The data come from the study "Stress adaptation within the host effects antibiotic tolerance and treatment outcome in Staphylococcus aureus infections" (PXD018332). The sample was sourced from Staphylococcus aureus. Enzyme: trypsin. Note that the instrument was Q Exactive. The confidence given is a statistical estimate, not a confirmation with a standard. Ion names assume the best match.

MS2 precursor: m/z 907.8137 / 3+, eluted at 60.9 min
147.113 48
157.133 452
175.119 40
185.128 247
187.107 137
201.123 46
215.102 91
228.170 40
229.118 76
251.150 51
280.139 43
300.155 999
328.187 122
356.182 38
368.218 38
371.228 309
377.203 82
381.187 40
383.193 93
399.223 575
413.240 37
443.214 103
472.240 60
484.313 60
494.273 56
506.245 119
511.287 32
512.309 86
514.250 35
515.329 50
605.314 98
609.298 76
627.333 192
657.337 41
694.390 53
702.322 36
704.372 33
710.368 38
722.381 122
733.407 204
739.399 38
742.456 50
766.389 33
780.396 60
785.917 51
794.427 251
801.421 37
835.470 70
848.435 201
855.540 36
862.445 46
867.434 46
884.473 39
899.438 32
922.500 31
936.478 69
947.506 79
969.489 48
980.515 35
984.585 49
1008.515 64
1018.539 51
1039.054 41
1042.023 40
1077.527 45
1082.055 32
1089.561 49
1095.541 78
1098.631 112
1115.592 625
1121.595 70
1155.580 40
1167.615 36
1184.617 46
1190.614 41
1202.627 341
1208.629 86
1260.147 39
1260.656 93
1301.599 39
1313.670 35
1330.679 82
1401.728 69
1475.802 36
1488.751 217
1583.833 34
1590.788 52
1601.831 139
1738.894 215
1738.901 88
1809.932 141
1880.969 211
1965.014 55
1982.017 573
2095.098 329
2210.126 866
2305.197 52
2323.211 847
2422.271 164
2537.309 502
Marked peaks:
* 147.11 = y1
* 377.20 = y3
* 506.25 = y4
* 605.31 = y5
* 733.41 = y6
* 848.44 = y7
* 947.51 = y8
* 1018.54 = y9
* 1115.59 = y10
* 1202.63 = y11
* 1330.68 = y12
* 1401.73 = y13
* 1488.75 = y14
* 1601.83 = y15
* 801.42 = y15²⁺
* 1738.89 = y16
* 1809.93 = y17
* 1880.97 = y18
* 1982.02 = y19
* 2095.10 = y20
* 2210.13 = y21
* 2323.21 = y22
* 2422.27 = y23
* 2537.31 = y24
* 185.13 = b2
* 300.16 = b3
* 399.22 = b4
* 512.31 = b5
* 627.33 = b6
* 1184.62 = y11-H2O
* 657.34 = y12-NH3²⁺
* 1583.83 = y15-H2O
* 1039.05 = y20-H2O²⁺
* 2305.20 = y22-H2O
* 1260.15 = y24-H2O²⁺
* 157.13 = a2
* 371.23 = a4
* 484.31 = a5
* 187.11 = internal DV-CO
* 201.12 = internal LS
* 215.10 = internal DV
* 228.17 = internal KV
* 251.15 = internal HL
* 280.14 = internal AAH
* 328.19 = internal IDV
* 381.19 = internal TAAH
* 383.19 = internal PAVD
* 443.21 = internal DVLD
* 472.24 = internal DKVE
* 511.29 = internal PAVDK
* 1260.66 = y24-H2O²⁺ M+1
Candidate sequences:
  AIDVLDITAAHLSAQSPAVDKVETEK | confident
Elemental formula: C118H197N31O42
Monoisotopic mass: 2720.4232 Da
Explained intensity: 79%
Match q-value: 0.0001
Protein match: ATP-dependent Clp protease ATP-binding subunit ClpL (clpL, Q99R88)
Measured neutral mass: 2720.419 Da
Further peaks fit a co-eluting peptide: IDPTQYNELQVNLIR (2+, m/z 908.48): y1 175.12, b2 229.12, y4 515.33, y6 742.46, y7 855.54, y8 984.59, y9 1098.63